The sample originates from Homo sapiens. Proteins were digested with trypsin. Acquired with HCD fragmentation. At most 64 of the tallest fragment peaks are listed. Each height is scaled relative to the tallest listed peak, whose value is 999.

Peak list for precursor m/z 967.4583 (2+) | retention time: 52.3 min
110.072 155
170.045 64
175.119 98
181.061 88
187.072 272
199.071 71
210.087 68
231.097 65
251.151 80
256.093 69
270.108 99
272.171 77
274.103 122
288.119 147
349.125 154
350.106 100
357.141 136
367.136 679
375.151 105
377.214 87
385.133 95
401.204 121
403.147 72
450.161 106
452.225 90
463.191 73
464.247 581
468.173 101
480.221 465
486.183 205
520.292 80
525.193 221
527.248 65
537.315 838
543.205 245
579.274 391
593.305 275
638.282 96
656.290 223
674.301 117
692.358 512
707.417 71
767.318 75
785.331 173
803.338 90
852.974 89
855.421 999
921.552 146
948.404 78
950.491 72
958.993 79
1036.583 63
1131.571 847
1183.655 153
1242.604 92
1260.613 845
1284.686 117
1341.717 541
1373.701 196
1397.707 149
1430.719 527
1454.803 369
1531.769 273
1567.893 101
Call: ESGETGLEYLYLDSTTR (prob. 99%)
Mods: none | Elemental formula: C83H128N20O33 | Calculated monoisotopic mass: 1932.8953 Da | Explained intensity: 57% | Protein match: Deoxyribonuclease-2-beta (DNASE2B, Q8WZ79) | Measured neutral mass: 1932.902 Da | Order taken from the database: E1-G3, Y9-L10
Labelled peaks:
y1: 175.119
internal GE: 187.072
b2-H2O: 199.071
internal ET: 231.097
b3-H2O: 256.093
internal GET-H2O: 270.108
b3: 274.103
internal GET: 288.119
a4: 375.151
y3: 377.214
b4-H2O: 385.133
internal ETGL: 401.204
b4: 403.147
y4: 464.247
b5-H2O: 486.183
b6-H2O: 543.205
y5: 579.274
b7-H2O: 656.290
b7: 674.301
y6: 692.358
b8-H2O: 785.331
b8: 803.338
y7: 855.421
b9-H2O: 948.404
y8-H2O: 950.491
y9: 1131.571
y10-H2O: 1242.604
y10: 1260.613
y11: 1373.701
y12: 1430.719
y13: 1531.769